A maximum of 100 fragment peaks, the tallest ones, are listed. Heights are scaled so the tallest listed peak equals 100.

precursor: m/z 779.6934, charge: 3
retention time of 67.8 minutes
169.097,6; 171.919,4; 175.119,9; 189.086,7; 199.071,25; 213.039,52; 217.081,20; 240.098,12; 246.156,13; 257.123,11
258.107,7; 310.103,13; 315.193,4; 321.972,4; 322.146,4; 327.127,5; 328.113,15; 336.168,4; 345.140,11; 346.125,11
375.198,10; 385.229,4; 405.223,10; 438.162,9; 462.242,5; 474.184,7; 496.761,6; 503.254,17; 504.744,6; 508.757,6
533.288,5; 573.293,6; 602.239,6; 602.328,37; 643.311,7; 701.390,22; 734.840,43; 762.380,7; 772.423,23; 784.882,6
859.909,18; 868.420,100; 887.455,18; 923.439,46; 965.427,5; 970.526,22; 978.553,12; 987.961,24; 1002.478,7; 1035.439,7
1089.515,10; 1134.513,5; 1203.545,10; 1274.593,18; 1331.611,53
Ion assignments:
175.12: y1+
246.16: y2+
375.20: y3+
503.25: y4+
602.33: y5+
701.39: y6+
772.42: y7+
887.46: y8+
1002.48: y9+
1089.52: y10+
1203.55: y11+
1274.59: y12+
1331.61: y13+
734.84: y14++
868.42: y17++
217.08: b2+
346.13: b3+
474.18: b4+
602.24: b5+
1134.51: b11+
859.91: y17-NH3++
923.44: y18-H2O++
987.96: y19-NH3++
199.07: b2-H2O+
328.11: b3-H2O+
189.09: a2+
169.10: PA internal
240.10: EQ-H2O internal
257.12: QQ internal
258.11: EQ internal
327.13: SEQ-H2O internal
345.14: SEQ internal
405.22: PAVH internal
462.24: PAVHG internal
Putative peptide: [Acetyl]-SSEQQPAVHGANSDDAVVQEAR
Reliability: secure, 99%
Share of listed intensity explained: 77%
Bond coverage: 18 of 21
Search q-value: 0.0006
Protein: S-adenosyl-L-methionine-dependent methyltransferase (CHLRE_11g478300v5, A0A2K3D8H7)
Residues: 2-23
Observed mass: 2336.058 Da

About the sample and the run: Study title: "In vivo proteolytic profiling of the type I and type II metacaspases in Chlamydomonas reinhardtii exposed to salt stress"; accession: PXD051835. Origin (species): Chlamydomonas reinhardtii. Cell lysis, protein N-termini and lysines butyrylated with light (wild type) or heavy 13C4 (mutant) NHS-butyrate, 1:1 mixing, ArgC-like trypsin digestion, SCX N-terminal peptide enrichment, methionine oxidation; nanoLC C18, Q Exactive HF DDA top-8. The protease here was trypsin. Instrument for these spectra: Q Exactive HF.